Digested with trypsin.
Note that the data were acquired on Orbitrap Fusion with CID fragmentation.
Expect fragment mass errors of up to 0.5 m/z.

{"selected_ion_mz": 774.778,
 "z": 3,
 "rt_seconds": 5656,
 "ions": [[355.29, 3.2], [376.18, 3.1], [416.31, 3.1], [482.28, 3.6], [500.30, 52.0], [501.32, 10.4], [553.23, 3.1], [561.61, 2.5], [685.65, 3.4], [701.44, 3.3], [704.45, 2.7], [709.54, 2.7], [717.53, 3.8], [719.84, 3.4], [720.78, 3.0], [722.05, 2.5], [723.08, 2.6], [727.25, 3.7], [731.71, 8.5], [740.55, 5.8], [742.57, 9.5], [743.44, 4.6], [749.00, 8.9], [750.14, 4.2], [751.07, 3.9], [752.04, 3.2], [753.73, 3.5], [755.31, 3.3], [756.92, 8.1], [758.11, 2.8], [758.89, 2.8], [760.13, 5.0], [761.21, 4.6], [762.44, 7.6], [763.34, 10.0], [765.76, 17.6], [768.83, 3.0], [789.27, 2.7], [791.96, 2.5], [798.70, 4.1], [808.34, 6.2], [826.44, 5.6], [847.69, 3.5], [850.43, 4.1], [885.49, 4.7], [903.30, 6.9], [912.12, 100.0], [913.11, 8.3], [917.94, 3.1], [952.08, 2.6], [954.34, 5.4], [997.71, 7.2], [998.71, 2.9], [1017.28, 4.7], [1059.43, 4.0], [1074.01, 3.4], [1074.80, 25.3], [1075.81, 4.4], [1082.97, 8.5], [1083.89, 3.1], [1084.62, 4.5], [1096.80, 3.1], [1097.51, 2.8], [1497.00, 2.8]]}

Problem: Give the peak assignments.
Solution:
ion	m/z
y4	500.30
y11	1497.00
y11++	749.00
y12++	798.70
y14++	885.49
b2	416.31
b3	553.23
b5	727.25
b6	826.44
b13++	912.12
b15++	1017.28
b16++	1074.80
y4-H2O	482.28
y4 isotope	501.32

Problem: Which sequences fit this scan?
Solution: {"[TMT6plex]-SVHSSVPLLNSK[TMT6plex]DPIDR": "99%"}

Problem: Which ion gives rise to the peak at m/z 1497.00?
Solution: m/z 1497.00 is due to y11, that is, the last 11 residues (PLLNSKDPIDR), charge 1+.

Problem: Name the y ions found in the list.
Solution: y4, y11, y12 and y14.

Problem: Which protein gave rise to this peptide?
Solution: Acetyl-CoA carboxylase 1 (ACACA, Q13085), residues 1905 to 1921.

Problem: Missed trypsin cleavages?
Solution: Yes, 1; the enzyme did not cut after K12.